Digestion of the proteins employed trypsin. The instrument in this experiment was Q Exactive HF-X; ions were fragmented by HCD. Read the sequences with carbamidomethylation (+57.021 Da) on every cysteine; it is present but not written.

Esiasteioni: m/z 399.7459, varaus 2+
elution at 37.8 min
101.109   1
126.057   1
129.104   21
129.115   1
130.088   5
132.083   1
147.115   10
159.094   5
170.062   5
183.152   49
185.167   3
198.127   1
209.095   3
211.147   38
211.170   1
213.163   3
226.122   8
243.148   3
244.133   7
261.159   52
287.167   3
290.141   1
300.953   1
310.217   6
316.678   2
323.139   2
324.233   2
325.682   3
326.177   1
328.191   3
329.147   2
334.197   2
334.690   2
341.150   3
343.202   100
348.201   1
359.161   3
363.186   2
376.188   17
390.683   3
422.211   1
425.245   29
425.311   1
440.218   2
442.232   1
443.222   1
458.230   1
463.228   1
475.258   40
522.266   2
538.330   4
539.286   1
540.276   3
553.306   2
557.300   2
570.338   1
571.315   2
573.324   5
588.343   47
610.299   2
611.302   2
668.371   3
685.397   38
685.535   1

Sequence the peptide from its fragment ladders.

The uncharged mass of the precursor at m/z 399.7459 (2+) is 797.477 Da.

y series from the C-terminal end, starting value H2O + H+ (19.018):
y1 147.115: +128.097 = K
y2 261.159: +114.044 = N
y3 376.188: +115.029 = D
y4 475.258: +99.070 = V
y5 588.343: +113.085 = L/I
y6 685.397: +97.054 = P
Subtracting the last y ion from MH+: 113.09 = L/I

From a start of one proton (1.007), the b ions read from the N-terminal end:
b2 211.147: +210.140 = possibly L/I + P (order not shown)
b3 324.233: +113.086 = L/I
b5 538.330: +214.097 = possibly D + V (order not shown)
MH+ minus water minus the last b ion: 242.14 = possibly E + L/I, or K + N (order not shown)

The match is the peptide LPLVDNK. Its calculated mass is 797.465 Da. These steps cannot tell L from I.

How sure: 0.99
Explained peaks: 101.109 -> imm. K, 129.104 -> y1-H2O, 130.088 -> y1-NH3, 147.115 -> y1, 183.152 -> a2, 185.167 -> internal-LV-CO, 211.147 -> b2, 213.163 -> internal-LV, 243.148 -> y2-H2O, 244.133 -> y2-NH3, 261.159 -> y2, 310.217 -> internal-PLV, 324.233 -> b3, 328.191 -> internal-LVD, 329.147 -> internal-VDN, 334.197 -> y6-H2O++, 334.690 -> y6-NH3++, 343.202 -> y6++, 359.161 -> y3-NH3, 376.188 -> y3, 425.245 -> internal-PLVD, 458.230 -> y4-NH3, 475.258 -> y4, 538.330 -> b5, 539.286 -> internal-PLVDN, 570.338 -> y5-H2O, 571.315 -> y5-NH3, 588.343 -> y5, 668.371 -> y6-NH3, 685.397 -> y6